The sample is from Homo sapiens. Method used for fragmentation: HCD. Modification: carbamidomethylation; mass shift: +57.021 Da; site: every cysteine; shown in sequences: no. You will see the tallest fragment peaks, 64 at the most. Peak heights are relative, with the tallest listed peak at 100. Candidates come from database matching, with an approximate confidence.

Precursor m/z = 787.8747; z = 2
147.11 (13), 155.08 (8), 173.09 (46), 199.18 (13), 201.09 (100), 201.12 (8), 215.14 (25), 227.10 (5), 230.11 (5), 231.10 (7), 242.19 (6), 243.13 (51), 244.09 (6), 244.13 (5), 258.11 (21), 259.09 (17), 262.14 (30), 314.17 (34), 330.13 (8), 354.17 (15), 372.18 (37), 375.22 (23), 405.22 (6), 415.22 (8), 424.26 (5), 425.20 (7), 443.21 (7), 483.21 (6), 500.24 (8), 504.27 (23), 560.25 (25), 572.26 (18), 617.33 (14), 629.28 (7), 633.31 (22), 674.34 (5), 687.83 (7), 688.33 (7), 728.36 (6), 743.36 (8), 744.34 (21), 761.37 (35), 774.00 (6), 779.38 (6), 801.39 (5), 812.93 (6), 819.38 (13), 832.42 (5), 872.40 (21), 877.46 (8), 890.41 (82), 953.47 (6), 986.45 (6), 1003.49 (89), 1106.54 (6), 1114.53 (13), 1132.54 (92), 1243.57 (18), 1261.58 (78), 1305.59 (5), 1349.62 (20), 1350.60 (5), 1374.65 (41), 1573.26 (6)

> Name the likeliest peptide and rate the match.
AELEELEQEELN[Deamidated]K
Assignment confidence: 0.99
Not ruled out: none

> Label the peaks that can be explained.
201.09  b2
1132.54  y9
1003.49  y8
890.41  y7
1261.58  y10
243.13  EL internal
173.09  a2
1374.65  y11
372.18  ELE internal
761.37  y6
314.17  b3
262.14  y2
215.14  EL-CO internal
375.22  y3
504.27  y4
633.31  y5
258.11  EQ internal
744.34  y6-NH3
872.40  y7-H2O
572.26  b5
1243.57  y10-H2O
259.09  EE internal
354.17  ELE-H2O internal
1114.53  y9-H2O
147.11  y1
415.22  a4
500.24  ELEQ internal
743.36  y6-H2O
688.33  y11^2+ M+1
443.21  b4
687.83  y11^2+
425.20  b4-H2O
231.10  EE-CO internal
230.11  EQ-CO internal